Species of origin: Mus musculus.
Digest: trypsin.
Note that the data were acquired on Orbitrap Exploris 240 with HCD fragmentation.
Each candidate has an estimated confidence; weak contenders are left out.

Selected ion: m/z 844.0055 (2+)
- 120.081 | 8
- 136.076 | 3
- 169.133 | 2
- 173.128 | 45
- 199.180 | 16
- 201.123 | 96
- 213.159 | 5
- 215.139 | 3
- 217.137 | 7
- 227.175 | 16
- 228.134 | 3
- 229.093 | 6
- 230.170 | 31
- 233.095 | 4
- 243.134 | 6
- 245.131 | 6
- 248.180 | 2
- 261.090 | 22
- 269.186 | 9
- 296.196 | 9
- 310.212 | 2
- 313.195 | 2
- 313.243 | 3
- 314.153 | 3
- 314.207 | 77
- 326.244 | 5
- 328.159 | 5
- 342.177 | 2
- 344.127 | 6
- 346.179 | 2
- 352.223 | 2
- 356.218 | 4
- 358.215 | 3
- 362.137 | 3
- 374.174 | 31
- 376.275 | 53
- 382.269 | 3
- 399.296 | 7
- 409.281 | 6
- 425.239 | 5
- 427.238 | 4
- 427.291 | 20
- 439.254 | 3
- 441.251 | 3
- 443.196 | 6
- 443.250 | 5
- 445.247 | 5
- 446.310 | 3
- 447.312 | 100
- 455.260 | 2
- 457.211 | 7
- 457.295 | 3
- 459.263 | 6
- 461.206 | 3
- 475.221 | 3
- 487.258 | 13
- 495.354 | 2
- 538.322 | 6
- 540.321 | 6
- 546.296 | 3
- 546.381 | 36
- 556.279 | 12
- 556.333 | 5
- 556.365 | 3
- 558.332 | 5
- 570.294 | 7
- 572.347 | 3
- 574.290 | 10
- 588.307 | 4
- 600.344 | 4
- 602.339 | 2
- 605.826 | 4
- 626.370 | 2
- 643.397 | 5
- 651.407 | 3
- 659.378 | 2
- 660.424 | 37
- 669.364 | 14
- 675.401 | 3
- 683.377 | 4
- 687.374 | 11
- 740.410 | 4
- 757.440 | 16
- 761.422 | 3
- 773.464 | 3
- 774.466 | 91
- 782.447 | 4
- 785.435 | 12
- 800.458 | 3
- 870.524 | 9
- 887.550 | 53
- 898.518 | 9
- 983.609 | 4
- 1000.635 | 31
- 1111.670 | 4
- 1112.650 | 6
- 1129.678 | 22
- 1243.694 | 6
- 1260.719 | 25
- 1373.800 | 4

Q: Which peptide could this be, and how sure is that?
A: TVLIMELINNVAK(+229.16) [very strong, 99%]

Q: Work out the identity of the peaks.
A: a2 (173.128), internal LI-CO (199.180), b2 (201.123), internal VL (213.159), internal EL-CO (215.139), internal IM-CO (217.137), internal LI (227.175), internal IN (228.134), internal NN (229.093), tag ion (230.170), internal ME-CO (233.095), internal EL (243.134), internal IM (245.131), internal ME (261.090), b3-H2O (296.196), b3 (314.207), internal VLI (326.244), internal NNV (328.159), internal INN (342.177), internal ELI (356.218), internal LIM (358.215), internal IME (374.174), y1 (376.275), a4 (399.296), b4-H2O (409.281), b4 (427.291), y2 (447.312), internal LINN (455.260), internal LIME (487.258), b5-H2O (540.321), y3 (546.381), y8-H2O++ (556.333), b5 (558.332), y4-NH3 (643.397), a6 (659.378), y4 (660.424), b6-H2O (669.364), b6 (687.374), y5-NH3 (757.440), y5 (774.466), b7-H2O (782.447), b7 (800.458), y6-NH3 (870.524), y6 (887.550), y7-NH3 (983.609), y7 (1000.635), y8-H2O (1111.670), y8-NH3 (1112.650), y8 (1129.678), y9-NH3 (1243.694), y9 (1260.719), y10 (1373.800)

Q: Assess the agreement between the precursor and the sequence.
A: The calculated m/z equals 844.0049; accordingly, the error equals +0.7 ppm.